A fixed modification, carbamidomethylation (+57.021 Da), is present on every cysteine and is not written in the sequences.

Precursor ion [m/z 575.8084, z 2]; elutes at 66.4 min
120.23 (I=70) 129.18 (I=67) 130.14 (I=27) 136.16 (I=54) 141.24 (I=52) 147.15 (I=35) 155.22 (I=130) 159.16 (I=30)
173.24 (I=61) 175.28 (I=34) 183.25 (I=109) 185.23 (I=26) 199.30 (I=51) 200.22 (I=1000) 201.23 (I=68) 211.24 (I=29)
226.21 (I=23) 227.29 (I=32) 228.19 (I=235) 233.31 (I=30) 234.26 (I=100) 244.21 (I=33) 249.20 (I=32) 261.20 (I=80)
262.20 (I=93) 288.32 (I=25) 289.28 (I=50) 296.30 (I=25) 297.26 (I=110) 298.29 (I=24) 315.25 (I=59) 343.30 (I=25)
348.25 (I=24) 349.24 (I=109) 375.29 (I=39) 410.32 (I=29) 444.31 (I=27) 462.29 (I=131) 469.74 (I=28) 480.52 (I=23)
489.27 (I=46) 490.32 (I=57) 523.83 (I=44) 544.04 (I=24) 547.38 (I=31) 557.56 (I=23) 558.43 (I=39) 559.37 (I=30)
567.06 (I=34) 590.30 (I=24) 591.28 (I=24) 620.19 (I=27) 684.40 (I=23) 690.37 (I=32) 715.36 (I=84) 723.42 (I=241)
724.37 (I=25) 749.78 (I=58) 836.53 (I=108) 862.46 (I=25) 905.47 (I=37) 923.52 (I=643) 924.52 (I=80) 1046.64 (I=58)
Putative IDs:
1. NISIFNIDSK [very strong, 99%]
Molecular formula: C51H83N13O17
Calculated mass: 1149.6030 Da
Intensity explained: 63%
Measured neutral mass: 1149.602 Da
Order taken from the database: N1-I2, F5-N6
Peak identities:
120.23  imm(F)
129.18  y1-H2O
147.15  y1
200.22  a2
211.24  b2-NH3
228.19  b2
234.26  y2
297.26  b3-H2O
315.25  b3
349.24  y3
410.32  b4-H2O
444.31  y4-H2O
462.29  y4
547.38  a5
723.42  y6
724.37  y6+i
836.53  y7
905.47  y8-H2O
923.52  y8
924.52  y8+i

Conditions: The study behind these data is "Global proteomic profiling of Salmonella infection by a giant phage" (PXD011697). The sample was sourced from Salmonella phage SPN3US. The sample: material: cells; medium: M9CA medium with glucose. Enzyme used for proteolysis: trypsin. Acquisition was done on Orbitrap Fusion Lumos. Fragment m/z values are accurate only to about 0.5.